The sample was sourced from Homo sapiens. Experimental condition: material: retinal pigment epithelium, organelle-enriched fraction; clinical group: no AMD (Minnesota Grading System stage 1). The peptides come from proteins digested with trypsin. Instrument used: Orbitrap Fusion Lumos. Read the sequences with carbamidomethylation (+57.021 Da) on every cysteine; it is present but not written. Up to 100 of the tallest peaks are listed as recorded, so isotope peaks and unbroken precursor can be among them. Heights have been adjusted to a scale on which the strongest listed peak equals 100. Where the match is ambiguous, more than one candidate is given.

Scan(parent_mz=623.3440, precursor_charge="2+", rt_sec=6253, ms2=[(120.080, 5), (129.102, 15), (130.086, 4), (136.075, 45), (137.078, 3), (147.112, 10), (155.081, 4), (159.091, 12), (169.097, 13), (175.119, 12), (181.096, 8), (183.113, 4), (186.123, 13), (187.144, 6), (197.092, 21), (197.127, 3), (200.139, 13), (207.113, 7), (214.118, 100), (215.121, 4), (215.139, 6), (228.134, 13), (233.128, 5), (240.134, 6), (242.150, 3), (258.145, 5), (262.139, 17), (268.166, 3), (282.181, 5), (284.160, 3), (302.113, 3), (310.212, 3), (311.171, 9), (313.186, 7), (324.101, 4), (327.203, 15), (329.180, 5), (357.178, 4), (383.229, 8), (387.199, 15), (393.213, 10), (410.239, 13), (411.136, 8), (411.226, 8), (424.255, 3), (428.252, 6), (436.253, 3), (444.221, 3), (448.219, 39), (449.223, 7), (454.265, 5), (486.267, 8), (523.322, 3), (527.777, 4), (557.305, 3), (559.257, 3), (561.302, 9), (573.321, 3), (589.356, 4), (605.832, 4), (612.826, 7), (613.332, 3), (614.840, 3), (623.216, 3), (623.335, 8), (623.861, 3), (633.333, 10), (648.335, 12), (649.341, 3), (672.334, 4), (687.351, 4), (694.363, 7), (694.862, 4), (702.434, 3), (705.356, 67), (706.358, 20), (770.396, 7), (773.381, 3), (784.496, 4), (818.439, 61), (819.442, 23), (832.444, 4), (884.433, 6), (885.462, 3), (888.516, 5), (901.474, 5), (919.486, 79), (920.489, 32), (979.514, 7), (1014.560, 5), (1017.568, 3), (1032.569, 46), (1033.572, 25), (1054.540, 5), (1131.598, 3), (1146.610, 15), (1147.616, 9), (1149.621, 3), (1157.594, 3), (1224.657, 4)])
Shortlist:
  VNLTLGSIWDK | near certain, 99%
PTMs: none; Calculated monoisotopic mass: 1244.6765 Da; Intensity explained: 70%; Bond coverage: 10 of 10; Protein match: Isoform 2 of Neutral alpha-glucosidase AB (GANAB, Q14697-2); Location: 192-202; Species: Homo sapiens; Precursor neutral mass: 1244.673 Da
Fragment annotation: 147.112 y1, 262.139 y2, 448.219 y3, 561.302 y4, 648.335 y5, 705.356 y6, 818.439 y7, 919.486 y8, 1032.569 y9, 1146.610 y10, 214.118 b2, 327.203 b3, 428.252 b4, 129.102 y1-18, 130.086 y1-17, 687.351 y6-18, 901.474 y8-18, 1014.560 y9-18, 197.092 b2-17, 410.239 b4-18, 411.226 b4-17, 523.322 b5-18, 186.123 a2, 187.144 int(LT-28), 197.127 int(LT-18), 200.139 int(NL-28), 215.139 int(LT), 228.134 int(NL), 240.134 int(LGS-18), 258.145 int(LGS), 302.113 int(WD), 311.171 int(NLT-18), 329.180 int(NLT), 444.221 int(GSIW), 159.091 Imm-W, 215.121 b2 M+1, 449.223 y3 M+1, 649.341 y5 M+1, 706.358 y6 M+1, 819.442 y7 M+1, 920.489 y8 M+1, 1033.572 y9 M+1, 1147.616 y10 M+1
Probable co-eluting peptide: YCGKPYTYAYGLGLNHFVPDR (4+), giving 175.119 y1, 324.101 b2, 387.199 y3, 486.267 y4, 633.333 y5, 770.396 y6, 884.433 y7, 1054.540 y9